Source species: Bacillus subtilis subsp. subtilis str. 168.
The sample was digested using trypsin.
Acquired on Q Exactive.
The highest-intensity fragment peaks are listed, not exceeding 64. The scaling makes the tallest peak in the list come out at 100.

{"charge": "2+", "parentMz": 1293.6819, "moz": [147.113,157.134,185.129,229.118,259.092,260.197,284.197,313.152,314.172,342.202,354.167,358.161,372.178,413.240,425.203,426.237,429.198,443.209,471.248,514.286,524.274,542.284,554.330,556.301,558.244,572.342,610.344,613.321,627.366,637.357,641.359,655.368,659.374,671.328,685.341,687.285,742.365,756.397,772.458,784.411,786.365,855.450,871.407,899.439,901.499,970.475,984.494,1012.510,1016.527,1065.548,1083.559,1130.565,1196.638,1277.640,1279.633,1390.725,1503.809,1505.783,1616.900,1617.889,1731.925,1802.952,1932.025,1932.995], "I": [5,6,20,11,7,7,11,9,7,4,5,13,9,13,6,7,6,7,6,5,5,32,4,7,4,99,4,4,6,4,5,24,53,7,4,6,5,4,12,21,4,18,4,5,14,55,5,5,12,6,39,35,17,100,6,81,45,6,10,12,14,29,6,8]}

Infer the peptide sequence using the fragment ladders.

Precursor m/z = 1293.6819, charge = 2+, neutral mass = 2585.349 Da.

y ions, from the C-terminus, starting at water plus a proton (19.018):
y1 147.113: +128.095 = K
y2 260.197: +113.084 = L/I
y? 572.342: +312.145 = a gap, left open
y? 659.374: +87.032 = S
y? 772.458: +113.084 = L/I
y? 901.499: +129.041 = E
y? 1016.527: +115.028 = D
y? 1130.565: +114.038 = N
y? 1277.640: +147.075 = F
y? 1390.725: +113.085 = L/I
y? 1503.809: +113.084 = L/I
y? 1616.900: +113.091 = L/I
y? 1731.925: +115.025 = D
y? 1802.952: +71.027 = A
Beyond the last y ion, up to the whole peptide (MH+): 783.40 = a gap, left open

b ladder, starting at 1.007 for a proton, read from the N-terminus:
b2 185.129: +184.122 = maybe A + L/I; order not shown
b3 284.197: +99.068 = V
b4 413.240: +129.043 = E
b5 542.284: +129.044 = E
b6 655.368: +113.084 = L/I
b7 784.411: +129.043 = E
b8 855.450: +71.039 = A
b9 970.475: +115.025 = D
b10 1083.559: +113.084 = L/I
b11 1196.638: +113.079 = L/I

Partial sequence: (184.122 Da)VEELEADLLLFNDELS(312.145 Da)LK. Any L could be I.

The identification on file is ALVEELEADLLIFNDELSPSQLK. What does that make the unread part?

- AL: calculated 184.121, observed 184.122
- PSQ: calculated 312.143, observed 312.145
The peptide's calculated mass is 2585.348 Da.

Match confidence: high, 99%
Ion assignments:
147.113  y1
157.134  a2
185.129  b2
229.118  int VE
259.092  int EE
260.197  y2
284.197  b3
313.152  int PSQ
314.172  int LEA
342.202  int LVE
354.167  int EEL-18
358.161  int VEE
372.178  int EEL
413.240  b4
426.237  int PSQL
429.198  int LEAD
471.248  int LVEE
514.286  a5
524.274  b5-18
542.284  b5
554.330  y5-18
572.342  y5
637.357  b6-18
641.359  y6-18
655.368  b6
659.374  y6
772.458  y7
784.411  b7
855.450  b8
901.499  y8
970.475  b9
1016.527  y9
1065.548  b10-18
1083.559  b10
1130.565  y10
1196.638  b11
1277.640  y11
1390.725  y12
1503.809  y13
1616.900  y14
1731.925  y15
1802.952  y16